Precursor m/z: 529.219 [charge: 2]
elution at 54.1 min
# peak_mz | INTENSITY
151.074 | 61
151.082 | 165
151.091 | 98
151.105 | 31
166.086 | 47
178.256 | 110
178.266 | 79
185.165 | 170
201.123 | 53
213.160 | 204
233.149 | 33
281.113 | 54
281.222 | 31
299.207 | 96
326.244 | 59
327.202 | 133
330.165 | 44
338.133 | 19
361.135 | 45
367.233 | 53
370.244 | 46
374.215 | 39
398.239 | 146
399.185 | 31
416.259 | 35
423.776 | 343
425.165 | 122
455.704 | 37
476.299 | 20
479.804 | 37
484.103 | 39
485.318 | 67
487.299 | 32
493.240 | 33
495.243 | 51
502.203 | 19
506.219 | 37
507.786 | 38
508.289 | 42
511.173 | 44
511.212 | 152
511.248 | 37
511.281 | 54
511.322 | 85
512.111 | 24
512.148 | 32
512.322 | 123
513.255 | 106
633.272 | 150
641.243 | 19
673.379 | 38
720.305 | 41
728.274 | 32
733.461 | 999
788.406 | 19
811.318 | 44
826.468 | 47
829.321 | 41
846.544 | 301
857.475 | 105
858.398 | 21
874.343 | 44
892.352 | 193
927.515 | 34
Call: DITSDTSGDF (prob. 0.99)
Explained intensity: 16%
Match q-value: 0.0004
Taxon: Homo sapiens
Residues whose order the peaks leave open: D1-I2, D5-T6
Identified fragments: 166.086 y1+, 201.123 a2+, 281.113 y2+, 330.165 b3+, 338.133 y3+, 399.185 b4-H2O+, 425.165 y4+, 633.272 b6+, 641.243 y6+, 720.305 b7+, 728.274 y7+, 829.321 y8+, 874.343 b9-H2O+, 892.352 b9+

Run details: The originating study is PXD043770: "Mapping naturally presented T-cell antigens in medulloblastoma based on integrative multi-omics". This one is from Homo sapiens. Experimental condition: material: brain tumor tissue; clinical group: medulloblastoma; extract: HLA class I immunoprecipitation (W6/32). The experiment did not involve protease digestion of the sample. Instrument used: Orbitrap Fusion Lumos. Fragmentation used: CID.